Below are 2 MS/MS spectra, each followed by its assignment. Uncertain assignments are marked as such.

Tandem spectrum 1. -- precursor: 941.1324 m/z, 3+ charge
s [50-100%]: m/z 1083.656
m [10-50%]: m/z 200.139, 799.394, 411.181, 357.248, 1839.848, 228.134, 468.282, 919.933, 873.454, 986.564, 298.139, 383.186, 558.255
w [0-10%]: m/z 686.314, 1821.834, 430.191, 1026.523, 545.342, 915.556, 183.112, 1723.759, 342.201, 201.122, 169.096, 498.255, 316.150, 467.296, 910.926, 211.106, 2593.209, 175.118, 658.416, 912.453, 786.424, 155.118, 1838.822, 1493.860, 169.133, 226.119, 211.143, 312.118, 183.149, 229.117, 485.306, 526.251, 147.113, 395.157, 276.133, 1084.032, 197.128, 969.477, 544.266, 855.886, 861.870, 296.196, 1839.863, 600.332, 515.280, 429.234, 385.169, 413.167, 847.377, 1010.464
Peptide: NLSDLIDLVPSLC[+57.0215]EDLLSSVDQPLK with a calcium ion in place of two protons (+37.947 Da); the site is not settled
Match confidence: 40%
Neutral mass: 2820.375 Da
Peak identities: 147.113: y1, 200.139: a2, 211.106: b2-NH3, 228.134: b2, 298.139: b3-NH3, 316.150: internal-LSD, 342.201: internal-DLI, 357.248: y3, 413.167: b4-NH3, 429.234: internal-LSDL, 430.191: b4, 467.296: y4-H2O, 468.282: y4-NH3, 485.306: y4, 526.251: b5-NH3, 600.332: y5, 786.424: y7, 873.454: y8, 910.926: y16-H2O++, 919.933: y16++, 969.477: y17++, 986.564: y9, 1723.759: y15-H2O, 1821.834: y16-NH3, 1838.822: y16

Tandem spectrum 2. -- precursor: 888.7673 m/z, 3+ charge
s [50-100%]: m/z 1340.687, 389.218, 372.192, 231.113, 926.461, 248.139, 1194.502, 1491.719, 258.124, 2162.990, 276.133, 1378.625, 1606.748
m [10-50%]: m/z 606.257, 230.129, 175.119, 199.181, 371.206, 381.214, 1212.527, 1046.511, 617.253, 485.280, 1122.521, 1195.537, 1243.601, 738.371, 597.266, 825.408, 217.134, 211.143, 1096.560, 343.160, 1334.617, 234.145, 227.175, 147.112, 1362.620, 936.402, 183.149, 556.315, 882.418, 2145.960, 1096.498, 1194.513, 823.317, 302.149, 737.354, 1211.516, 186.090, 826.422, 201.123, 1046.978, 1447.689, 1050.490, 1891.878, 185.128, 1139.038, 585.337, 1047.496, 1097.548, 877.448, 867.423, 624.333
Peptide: QFLLAAEAVDDIPFGITSNSGVFSK plus a calcium ion in place of two protons (+37.947 Da), site not determined
Match confidence: 90%
Neutral mass: 2663.280 Da
Peak identities: 147.112: y1, 183.149: internal-IP-CO, 185.128: internal-LA, 199.181: internal-LL-CO, 211.143: internal-IP, 227.175: internal-LL, 234.145: y2, 248.139: a2, 258.124: b2-H2O, 276.133: b2, 302.149: internal-PFG, 343.160: internal-AAEA, 371.206: b3-H2O, 372.192: b3-NH3, 381.214: y3, 389.218: b3, 485.280: b4-NH3, 556.315: b5-NH3, 624.333: y6, 738.371: y7, 825.408: y8, 926.461: y9, 1096.560: y11, 1194.502: b11-NH3, 1211.516: b11, 1340.687: y13, 1606.748: y15, 1891.878: y18, 2145.960: y21-NH3, 2162.990: y21

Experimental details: Material from Cricetulus griseus was analysed. Digested with trypsin. Acquisition was done on Q Exactive HF. The peak lists were processed by MaxQuant, which moves fragments of known charge to their 1+ m/z.